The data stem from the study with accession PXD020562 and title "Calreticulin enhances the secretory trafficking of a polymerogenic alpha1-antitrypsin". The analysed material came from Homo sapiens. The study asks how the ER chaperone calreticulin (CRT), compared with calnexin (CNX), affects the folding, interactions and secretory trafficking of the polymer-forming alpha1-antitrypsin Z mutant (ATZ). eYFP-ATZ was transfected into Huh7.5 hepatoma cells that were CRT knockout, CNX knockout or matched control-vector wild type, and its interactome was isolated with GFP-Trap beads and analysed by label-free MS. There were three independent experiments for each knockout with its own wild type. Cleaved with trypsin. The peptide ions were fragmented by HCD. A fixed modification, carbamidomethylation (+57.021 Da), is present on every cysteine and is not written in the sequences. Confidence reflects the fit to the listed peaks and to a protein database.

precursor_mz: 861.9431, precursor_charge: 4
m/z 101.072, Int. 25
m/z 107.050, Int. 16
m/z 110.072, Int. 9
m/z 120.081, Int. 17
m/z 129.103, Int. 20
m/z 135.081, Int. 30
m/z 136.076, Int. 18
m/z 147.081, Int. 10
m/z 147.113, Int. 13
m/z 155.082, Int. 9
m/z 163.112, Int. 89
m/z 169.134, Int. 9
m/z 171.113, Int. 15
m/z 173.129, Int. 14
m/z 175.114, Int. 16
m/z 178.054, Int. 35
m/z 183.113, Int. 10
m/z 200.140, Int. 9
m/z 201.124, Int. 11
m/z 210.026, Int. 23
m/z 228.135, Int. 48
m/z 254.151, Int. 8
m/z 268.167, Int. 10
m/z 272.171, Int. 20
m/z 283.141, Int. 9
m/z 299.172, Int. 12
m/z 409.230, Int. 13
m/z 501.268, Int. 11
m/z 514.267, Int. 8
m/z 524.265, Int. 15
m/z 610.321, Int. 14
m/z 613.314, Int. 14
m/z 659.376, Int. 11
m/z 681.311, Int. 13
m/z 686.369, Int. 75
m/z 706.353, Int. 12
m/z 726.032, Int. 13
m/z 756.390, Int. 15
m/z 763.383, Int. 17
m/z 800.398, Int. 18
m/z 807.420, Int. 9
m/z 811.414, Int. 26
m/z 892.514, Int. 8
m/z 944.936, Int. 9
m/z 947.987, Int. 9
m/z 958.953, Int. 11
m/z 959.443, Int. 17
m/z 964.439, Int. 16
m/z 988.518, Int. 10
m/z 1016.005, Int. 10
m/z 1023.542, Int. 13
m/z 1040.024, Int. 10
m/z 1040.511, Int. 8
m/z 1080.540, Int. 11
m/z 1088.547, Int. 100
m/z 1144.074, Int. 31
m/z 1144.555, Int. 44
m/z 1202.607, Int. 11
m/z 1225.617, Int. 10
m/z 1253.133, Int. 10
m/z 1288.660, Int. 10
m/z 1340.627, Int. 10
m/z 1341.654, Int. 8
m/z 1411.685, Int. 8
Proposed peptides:
1) LNATNIELATVQPGQNFHMFTKEELEEVIK as its M+1 isotope (0.45)
2) LNATNIELATVQ[+0.9840]PGQNFHMFTKEELEEVIK (0.35)
3) LNATNIELATVQPGQN[+0.9840]FHMFTKEELEEVIK (0.05)
Observed mass: 3443.743 Da (M+1 peak)
Marked peaks for the first candidate:
Q immonium 101.072
H immonium 110.072
F immonium 120.081
y1-H2O 129.103
y1 147.113
a2 200.140
b2 228.135
int(QPG) 283.141
b3 299.172
b5 514.267
b6-NH3 610.321
int(PGQNFH) 681.311
y18+++ 726.032
b7 756.390
y8 988.518
b10-H2O 1023.542
y17++ 1040.024
b19++ 1040.511
y18++ 1088.547
y19-NH3++ 1144.074